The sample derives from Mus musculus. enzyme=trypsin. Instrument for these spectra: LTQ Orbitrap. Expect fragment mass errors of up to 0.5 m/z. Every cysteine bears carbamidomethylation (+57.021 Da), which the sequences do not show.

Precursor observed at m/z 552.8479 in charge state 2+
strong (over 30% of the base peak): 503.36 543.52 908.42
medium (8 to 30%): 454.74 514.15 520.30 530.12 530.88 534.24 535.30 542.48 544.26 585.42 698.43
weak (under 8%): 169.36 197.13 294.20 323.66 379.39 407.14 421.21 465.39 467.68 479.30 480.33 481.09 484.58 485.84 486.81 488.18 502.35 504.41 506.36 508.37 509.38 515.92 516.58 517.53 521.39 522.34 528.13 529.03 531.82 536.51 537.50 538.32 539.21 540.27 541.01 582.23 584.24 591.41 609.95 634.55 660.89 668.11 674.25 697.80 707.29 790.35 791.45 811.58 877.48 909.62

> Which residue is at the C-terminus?
Arginine [R].

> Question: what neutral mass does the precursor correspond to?
That works out to 1103.681 Da: (m/z − 1.00728) × 2.

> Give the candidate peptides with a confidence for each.
VPPLIASFVR(+6) (confidence 99%)

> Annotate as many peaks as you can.
y8	908.42
y9++	503.36
parent-H2O++	543.52
y8++	454.74
b5	520.30
y5	585.42
y6	698.43
y4	514.15
b2	197.13
b6	591.41
y7	811.58
b5-H2O	502.35
b4	407.14
b5 13C	521.39
y8 13C	909.62
b3	294.20

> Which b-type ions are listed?
b2, b3, b4, b5 and b6.